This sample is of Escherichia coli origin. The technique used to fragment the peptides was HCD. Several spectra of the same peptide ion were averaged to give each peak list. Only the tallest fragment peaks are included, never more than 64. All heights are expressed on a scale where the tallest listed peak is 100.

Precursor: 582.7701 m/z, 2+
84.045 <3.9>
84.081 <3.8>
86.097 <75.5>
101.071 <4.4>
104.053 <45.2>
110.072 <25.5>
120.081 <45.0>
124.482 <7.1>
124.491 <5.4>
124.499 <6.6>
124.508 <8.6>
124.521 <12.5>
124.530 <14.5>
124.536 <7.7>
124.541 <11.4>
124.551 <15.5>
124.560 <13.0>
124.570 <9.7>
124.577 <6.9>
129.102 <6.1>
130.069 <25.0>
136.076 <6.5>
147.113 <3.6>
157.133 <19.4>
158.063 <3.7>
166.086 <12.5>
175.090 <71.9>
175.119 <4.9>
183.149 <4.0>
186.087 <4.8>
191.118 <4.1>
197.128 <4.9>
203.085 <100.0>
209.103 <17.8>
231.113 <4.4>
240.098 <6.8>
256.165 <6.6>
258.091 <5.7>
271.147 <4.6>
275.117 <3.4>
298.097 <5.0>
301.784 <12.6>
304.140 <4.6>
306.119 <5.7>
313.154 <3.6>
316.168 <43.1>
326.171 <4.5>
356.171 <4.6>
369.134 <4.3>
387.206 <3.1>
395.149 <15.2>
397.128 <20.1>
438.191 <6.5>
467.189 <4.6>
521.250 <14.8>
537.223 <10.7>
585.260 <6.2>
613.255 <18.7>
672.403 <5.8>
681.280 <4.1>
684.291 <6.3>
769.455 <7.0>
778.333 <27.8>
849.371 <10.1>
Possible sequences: {"MALAPC(+57.02)HAFF": "confident, 99%"}
Modifications: carbamidomethylation on C6
Cleavages seen: 7 of 9
From protein: Thymidylate synthase (thyA, P0A884)
Position in protein: 141-150
Taxon: Escherichia coli
Order not shown by the fragments: M1-A2, H7-A8
Marked peaks:
86.10: immonium L/I
104.05: immonium M
110.07: immonium H
120.08: immonium F
166.09: y(1)
175.09: a(2)
203.09: b(2)
209.10: int. HA
256.17: int. ALA
258.09: int. PC(+57.02)
298.10: int. C(+57.02)H
313.15: y(2)
316.17: b(3)
356.17: int. HAF
369.13: int. C(+57.02)HA
387.21: b(4)
395.15: int. PC(+57.02)H
521.25: y(4)
613.26: int. PC(+57.02)HAF
681.28: y(5)
778.33: y(6)
849.37: y(7)